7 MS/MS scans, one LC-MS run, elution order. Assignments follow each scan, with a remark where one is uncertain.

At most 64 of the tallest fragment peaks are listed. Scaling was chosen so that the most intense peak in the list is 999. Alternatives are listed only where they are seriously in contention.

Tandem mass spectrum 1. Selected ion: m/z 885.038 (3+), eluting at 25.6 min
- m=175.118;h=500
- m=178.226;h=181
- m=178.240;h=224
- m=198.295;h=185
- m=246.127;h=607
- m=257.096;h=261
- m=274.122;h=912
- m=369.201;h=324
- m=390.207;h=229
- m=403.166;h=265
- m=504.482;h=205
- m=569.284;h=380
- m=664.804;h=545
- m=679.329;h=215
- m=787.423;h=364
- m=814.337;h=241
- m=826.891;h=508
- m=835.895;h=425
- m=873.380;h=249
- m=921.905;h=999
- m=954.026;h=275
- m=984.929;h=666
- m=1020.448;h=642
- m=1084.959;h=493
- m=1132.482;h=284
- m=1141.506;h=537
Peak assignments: 175.118: y1 | 246.127: a2 | 274.122: b2 | 369.201: y3 | 403.166: C[+57.0215]LE internal | 569.284: y5 | 664.804: y12^2+ | 814.337: y16-17^2+ | 873.380: y17^2+ | 921.905: y18^2+ | 984.929: y20-98^2+ | 1020.448: y21-98^2+ | 1084.959: y22-98^2+ | 1141.506: y23-98^2+
Candidate peptides:
  IC[+57.0215]LEAGS[+79.9663]PTGSGDQSSRGEDAEGHR (probable, 90%)
PTMs: carbamidomethylation on C2 and phosphorylation on S7
Share of listed intensity explained: 69%
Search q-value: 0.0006
Organism: Mus musculus

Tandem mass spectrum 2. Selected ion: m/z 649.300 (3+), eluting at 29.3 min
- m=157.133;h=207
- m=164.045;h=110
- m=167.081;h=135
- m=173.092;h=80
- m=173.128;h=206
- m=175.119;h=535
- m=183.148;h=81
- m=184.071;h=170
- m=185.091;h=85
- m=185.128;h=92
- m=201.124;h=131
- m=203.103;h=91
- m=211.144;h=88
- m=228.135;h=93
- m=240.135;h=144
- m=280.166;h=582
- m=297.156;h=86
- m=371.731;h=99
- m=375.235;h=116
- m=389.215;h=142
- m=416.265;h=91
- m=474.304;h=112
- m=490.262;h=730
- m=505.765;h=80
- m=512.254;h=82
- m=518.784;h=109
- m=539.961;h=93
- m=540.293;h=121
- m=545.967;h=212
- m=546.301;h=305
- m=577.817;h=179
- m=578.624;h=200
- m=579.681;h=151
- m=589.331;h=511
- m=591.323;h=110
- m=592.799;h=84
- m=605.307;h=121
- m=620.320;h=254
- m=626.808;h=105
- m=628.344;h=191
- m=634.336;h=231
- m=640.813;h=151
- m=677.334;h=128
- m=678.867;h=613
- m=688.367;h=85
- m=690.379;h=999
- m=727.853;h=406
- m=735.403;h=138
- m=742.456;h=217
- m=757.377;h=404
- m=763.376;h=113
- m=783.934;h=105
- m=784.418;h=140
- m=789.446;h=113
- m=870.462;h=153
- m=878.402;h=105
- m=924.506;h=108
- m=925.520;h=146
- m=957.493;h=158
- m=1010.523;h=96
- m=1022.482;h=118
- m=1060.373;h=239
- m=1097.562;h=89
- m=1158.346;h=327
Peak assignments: 175.119: y1 | 184.071: b3-98 | 371.731: y6^2+ | 416.265: y3 | 512.254: y9^2+ | 577.817: y11-98^2+ | 626.808: y11^2+ | 628.344: y12-98^2+ | 677.334: y12^2+ | 678.867: y13-98^2+ | 727.853: y13^2+ | 735.403: y14-98^2+ | 742.456: y6 | 783.934: y15-98^2+ | 925.520: y9-98
Candidate peptides:
  GGS[+79.9663]PLTTTQGGS[+79.9663]PTKLQR (secure, 98%)
PTMs: phosphorylation on S3 and phosphorylation on S12
Share of listed intensity explained: 26%
Organism: Mus musculus

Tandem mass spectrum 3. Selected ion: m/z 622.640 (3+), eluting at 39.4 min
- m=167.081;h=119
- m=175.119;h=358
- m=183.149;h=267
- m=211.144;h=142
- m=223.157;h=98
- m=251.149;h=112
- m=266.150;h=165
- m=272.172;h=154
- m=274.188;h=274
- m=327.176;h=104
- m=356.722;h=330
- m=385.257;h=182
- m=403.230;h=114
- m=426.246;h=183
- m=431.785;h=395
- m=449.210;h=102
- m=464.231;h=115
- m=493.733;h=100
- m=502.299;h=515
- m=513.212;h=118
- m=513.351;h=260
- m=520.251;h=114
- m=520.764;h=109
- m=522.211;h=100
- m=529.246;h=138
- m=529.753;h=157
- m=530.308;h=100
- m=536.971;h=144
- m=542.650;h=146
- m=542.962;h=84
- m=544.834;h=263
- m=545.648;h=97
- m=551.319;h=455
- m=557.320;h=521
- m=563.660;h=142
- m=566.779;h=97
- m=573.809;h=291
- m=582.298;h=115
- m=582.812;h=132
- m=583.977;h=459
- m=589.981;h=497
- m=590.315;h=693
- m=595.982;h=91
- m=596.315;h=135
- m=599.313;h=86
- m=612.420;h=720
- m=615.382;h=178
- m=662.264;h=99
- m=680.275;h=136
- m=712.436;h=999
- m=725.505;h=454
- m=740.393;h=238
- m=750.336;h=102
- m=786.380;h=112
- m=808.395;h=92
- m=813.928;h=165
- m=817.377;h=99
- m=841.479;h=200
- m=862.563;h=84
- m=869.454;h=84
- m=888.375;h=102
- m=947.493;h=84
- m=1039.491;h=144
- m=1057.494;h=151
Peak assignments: 175.119: y1 | 327.176: b3-98 | 385.257: y3 | 426.246: b4-98 | 431.785: y7^2+ | 513.351: y4 | 544.834: y9^2+ | 589.981: precursor-98^3+ | 590.315: precursor-98^3+ isotope | 612.420: y5 | 680.275: b6-98 | 725.505: y6 | 862.563: y7
Candidate peptides:
  RTS[+79.9663]VSS[+79.9663]PEHLVKPLR (uncertain, 40%)
  RT[+79.9663]SVSS[+79.9663]PEHLVKPLR (outside chance, 20%)
  RTS[+79.9663]VS[+79.9663]SPEHLVKPLR (outside chance, 15%)
  RTSVS[+79.9663]S[+79.9663]PEHLVKPLR (outside chance, 15%)
Organism: Mus musculus

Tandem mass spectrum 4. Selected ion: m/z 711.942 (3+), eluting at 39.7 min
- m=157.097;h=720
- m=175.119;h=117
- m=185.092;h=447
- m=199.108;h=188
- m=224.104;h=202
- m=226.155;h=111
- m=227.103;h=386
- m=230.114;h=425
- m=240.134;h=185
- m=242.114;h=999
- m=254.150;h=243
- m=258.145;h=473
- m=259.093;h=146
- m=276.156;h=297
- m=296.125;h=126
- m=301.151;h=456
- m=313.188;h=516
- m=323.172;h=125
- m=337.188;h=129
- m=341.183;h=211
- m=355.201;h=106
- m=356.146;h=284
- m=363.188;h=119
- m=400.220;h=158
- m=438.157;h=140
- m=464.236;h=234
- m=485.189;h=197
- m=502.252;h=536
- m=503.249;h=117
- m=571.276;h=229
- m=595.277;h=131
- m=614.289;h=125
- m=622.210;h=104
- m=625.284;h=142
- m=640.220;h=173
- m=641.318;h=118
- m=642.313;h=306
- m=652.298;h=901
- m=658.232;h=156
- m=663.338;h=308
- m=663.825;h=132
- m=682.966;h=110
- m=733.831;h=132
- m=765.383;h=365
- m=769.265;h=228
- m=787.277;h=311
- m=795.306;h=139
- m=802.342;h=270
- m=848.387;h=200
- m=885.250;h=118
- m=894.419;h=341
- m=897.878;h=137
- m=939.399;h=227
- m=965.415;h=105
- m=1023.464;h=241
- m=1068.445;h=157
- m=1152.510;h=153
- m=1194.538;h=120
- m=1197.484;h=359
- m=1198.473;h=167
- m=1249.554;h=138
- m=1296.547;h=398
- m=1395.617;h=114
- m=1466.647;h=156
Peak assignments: 258.145: y2-18 | 276.156: y2 | 356.146: EPE internal | 363.188: y3 | 464.236: y4 | 485.189: EPEE internal | 595.277: y5 | 625.284: y11^2+ | 652.298: y6 | 658.232: b6-98 | 765.383: y7 | 787.277: b7-98 | 802.342: y14-18^2+ | 885.250: b7 | 894.419: y8 | 1023.464: y9 | 1152.510: y10 | 1249.554: y11
Candidate peptides:
  ESES[+79.9663]DQEPEEEIGMTSEK (uncertain, 55%)
  ES[+79.9663]ESDQEPEEEIGMTSEK (uncertain, 45%)
Organism: Mus musculus

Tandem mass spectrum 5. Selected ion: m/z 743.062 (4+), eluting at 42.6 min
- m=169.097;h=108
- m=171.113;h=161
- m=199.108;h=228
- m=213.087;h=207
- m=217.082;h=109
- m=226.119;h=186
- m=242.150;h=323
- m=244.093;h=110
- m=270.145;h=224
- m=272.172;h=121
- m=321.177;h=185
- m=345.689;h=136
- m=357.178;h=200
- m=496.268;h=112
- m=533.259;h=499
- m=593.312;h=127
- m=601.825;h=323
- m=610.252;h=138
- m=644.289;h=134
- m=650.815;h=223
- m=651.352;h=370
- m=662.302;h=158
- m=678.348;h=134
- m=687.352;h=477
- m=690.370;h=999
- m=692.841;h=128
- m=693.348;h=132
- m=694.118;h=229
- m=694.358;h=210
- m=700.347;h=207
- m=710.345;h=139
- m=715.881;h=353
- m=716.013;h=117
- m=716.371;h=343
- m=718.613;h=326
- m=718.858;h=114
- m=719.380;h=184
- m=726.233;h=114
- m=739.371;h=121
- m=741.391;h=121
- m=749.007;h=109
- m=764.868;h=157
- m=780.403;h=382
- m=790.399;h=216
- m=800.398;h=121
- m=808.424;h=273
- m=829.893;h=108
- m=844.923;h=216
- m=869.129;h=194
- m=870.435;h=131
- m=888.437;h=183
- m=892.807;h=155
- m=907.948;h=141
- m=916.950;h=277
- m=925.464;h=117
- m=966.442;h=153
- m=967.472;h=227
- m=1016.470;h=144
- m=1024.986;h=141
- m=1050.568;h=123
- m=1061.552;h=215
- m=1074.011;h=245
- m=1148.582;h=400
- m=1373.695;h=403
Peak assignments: 213.087: DP internal | 217.082: DT internal | 242.150: b2 | 244.093: QD internal | 272.172: y2 | 345.689: y6^2+ | 357.178: b3 | 496.268: y4 | 593.312: y5 | 601.825: y11-98^2+ | 644.289: y17^3+ | 650.815: y11^2+ | 651.352: y12-98^2+ | 690.370: y6 | 700.347: y12^2+ | 715.881: y13-98^2+ | 726.233: b6 | 764.868: y13^2+ | 780.403: y14-98^2+ | 844.923: y15-98^2+ | 888.437: y16-98^2+ | 916.950: y17-98^2+ | 967.472: y18-98^2+ | 1016.470: y18^2+ | 1024.986: y19-98^2+
Candidate peptides:
  LQDSS[+79.9663]DPDTGSEEEVSSRLS[+79.9663]PPHSPR (outside chance, 30%)
  LQDS[+79.9663]SDPDTGSEEEVSSRLS[+79.9663]PPHSPR (outside chance, 30%)
  LQDSS[+79.9663]DPDTGSEEEVSS[+79.9663]RLSPPHSPR (outside chance, 10%)
  LQDS[+79.9663]SDPDTGSEEEVSS[+79.9663]RLSPPHSPR (outside chance, 10%)

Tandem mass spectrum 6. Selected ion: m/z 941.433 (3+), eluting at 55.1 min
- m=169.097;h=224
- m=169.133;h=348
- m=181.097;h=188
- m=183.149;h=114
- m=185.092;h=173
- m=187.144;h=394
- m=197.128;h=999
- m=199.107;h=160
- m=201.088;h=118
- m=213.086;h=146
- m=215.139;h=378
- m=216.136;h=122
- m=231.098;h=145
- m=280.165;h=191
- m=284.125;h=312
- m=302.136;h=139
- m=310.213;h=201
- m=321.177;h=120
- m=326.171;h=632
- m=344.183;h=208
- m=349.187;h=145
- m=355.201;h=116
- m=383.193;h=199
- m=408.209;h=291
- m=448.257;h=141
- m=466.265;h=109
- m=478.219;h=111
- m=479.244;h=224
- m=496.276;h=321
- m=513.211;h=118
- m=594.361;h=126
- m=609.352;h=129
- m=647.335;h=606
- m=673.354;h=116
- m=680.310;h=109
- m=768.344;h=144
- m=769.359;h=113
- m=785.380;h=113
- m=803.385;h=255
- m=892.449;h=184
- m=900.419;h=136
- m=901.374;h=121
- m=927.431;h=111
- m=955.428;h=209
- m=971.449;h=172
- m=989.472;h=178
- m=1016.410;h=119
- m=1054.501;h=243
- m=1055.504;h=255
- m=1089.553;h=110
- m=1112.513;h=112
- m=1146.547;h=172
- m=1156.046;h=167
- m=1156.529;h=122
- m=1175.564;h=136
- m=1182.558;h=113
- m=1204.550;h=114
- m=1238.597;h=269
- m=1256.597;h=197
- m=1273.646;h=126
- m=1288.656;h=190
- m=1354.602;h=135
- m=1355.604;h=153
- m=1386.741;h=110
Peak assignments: 169.097: AP internal | 185.092: PS internal | 187.144: a2 | 197.128: b2-18 | 201.088: EA internal | 213.086: TE-18 internal | 215.139: b2 | 216.136: y2-18 | 231.098: TE internal | 284.125: TEA-18 internal | 302.136: TEA internal | 321.177: y3 | 326.171: b3-18 | 344.183: b3 | 408.209: y4 | 479.244: y5 | 647.335: y7 | 803.385: y9-98 | 901.374: y9 | 927.431: b9-18 | 989.472: y11-98 | 1016.410: y10 | 1112.513: y22^2+ | 1204.550: y24^2+ | 1256.597: y14-98 | 1354.602: y14 | 1355.604: y14 isotope
Candidate peptides:
  LTEAPSC[+57.0215]SVSISHVGPIADSS[+79.9663]PAASSSK (favoured, 65%)
  LTEAPSC[+57.0215]SVSISHVGPIADS[+79.9663]SPAASSSK (outside chance, 20%)
Organism: Mus musculus

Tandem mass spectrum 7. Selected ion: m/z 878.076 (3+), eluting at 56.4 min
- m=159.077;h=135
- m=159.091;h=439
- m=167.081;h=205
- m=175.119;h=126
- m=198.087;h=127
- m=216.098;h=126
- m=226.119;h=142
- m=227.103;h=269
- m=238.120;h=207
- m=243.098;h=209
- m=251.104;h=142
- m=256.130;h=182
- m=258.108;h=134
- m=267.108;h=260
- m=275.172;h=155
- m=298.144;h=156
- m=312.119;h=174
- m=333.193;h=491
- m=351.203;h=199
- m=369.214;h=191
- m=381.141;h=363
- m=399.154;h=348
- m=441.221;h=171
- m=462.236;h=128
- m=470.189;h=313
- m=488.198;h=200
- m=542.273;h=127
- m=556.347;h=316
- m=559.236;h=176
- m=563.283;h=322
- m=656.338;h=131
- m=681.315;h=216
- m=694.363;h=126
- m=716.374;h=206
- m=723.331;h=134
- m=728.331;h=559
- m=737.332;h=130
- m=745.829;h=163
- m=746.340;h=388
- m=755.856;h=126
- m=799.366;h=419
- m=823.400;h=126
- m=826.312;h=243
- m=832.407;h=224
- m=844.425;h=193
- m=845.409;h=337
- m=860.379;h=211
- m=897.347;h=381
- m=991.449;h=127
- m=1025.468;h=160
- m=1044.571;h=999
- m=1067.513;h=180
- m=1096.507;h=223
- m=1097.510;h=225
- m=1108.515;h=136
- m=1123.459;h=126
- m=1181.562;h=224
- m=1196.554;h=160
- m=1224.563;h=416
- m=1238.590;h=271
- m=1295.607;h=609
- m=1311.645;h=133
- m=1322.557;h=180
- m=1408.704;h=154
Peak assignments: 159.091: imm W | 198.087: QS-18 internal | 216.098: QS internal | 227.103: PE internal | 258.108: ADA internal | 267.108: HE internal | 333.193: y2 | 369.214: PGIT internal | 441.221: b4-98 | 462.236: y3 | 542.273: b5-98 | 563.283: y4 | 681.315: b13-98^2+ | 728.331: b7-98 | 745.829: b14-98^2+ | 799.366: b8-98 | 826.312: b7 | 845.409: precursor-98^3+ | 897.347: b8 | 1025.468: b10-98 | 1044.571: y9 | 1096.507: b11-98 | 1097.510: b11-98 isotope | 1224.563: b12-98
Candidate peptides:
  RQSS[+79.9663]TADAPEAQHEPGITITEWK (uncertain, 45%)
  RQS[+79.9663]STADAPEAQHEPGITITEWK (outside chance, 30%)
  RQSST[+79.9663]ADAPEAQHEPGITITEWK (outside chance, 25%)
Organism: Mus musculus

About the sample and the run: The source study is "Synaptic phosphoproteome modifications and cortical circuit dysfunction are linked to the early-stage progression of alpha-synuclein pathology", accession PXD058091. Material from Mus musculus was analysed. Experimental condition: strain: C57; material: sensorimotor cortex homogenate; treatment: monomeric alpha-synuclein (control); time: 3 months post-injection; extract: phosphopeptide enrichment (PolyMAC). Proteins were proteolysed with trypsin. MS2 spectra: HCD, acquired on Orbitrap Fusion Lumos.